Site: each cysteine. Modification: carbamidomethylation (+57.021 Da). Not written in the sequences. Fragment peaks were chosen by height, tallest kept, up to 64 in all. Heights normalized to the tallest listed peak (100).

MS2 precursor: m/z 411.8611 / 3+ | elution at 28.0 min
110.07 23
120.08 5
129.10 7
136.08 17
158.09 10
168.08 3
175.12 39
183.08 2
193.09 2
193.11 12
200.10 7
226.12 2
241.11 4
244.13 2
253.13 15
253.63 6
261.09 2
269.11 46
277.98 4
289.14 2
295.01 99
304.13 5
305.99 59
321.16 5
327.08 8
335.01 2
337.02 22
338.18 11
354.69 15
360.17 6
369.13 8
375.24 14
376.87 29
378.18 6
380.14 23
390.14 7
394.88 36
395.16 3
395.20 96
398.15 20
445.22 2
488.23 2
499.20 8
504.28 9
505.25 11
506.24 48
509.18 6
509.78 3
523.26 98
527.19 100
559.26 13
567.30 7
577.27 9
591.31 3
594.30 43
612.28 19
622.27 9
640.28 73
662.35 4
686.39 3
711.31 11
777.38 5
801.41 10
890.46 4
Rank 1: HMEELAQGYR
Estimated confidence: 99%
PTMs: none
Theoretical neutral mass: 1232.5608 Da
Error: +0.5 ppm
Bond coverage: 8 of 9
Species: Homo sapiens
Precursor neutral mass: 1232.561 Da
Residues the ladder does not order: H1-M2
Ions assigned:
110.07 23 imm(H)
120.08 5 unassigned
129.10 7 unassigned
136.08 17 imm(Y)
158.09 10 y1-NH3
168.08 3 unassigned
175.12 39 y1
183.08 2 unassigned
193.09 2 unassigned
193.11 12 unassigned
200.10 7 int. AQ
226.12 2 unassigned
241.11 4 a2
244.13 2 unassigned
253.13 15 unassigned
253.63 6 unassigned
261.09 2 int. ME
269.11 46 b2
277.98 4 unassigned
289.14 2 y5-NH3(2+)
295.01 99 unassigned
304.13 5 unassigned
305.99 59 unassigned
321.16 5 y2-NH3
327.08 8 unassigned
335.01 2 unassigned
337.02 22 unassigned
338.18 11 y2
354.69 15 unassigned
360.17 6 unassigned
369.13 8 unassigned
375.24 14 unassigned
376.87 29 unassigned
378.18 6 y3-NH3
380.14 23 b3-H2O
390.14 7 int. MEE
394.88 36 unassigned
395.16 3 unassigned
395.20 96 y3
398.15 20 b3
445.22 2 unassigned
488.23 2 unassigned
499.20 8 a4
504.28 9 unassigned
505.25 11 y4-H2O
506.24 48 y4-NH3
509.18 6 b4-H2O
509.78 3 unassigned
523.26 98 y4
527.19 100 b4
559.26 13 unassigned
567.30 7 unassigned
577.27 9 y5-NH3
591.31 3 unassigned
594.30 43 y5
612.28 19 a5
622.27 9 b5-H2O
640.28 73 b5
662.35 4 unassigned
686.39 3 unassigned
711.31 11 b6
777.38 5 unassigned
801.41 10 unassigned
890.46 4 unassigned

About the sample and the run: The sample was taken from Homo sapiens. Peptides were generated by digestion with trypsin. Fragmentation technique: HCD.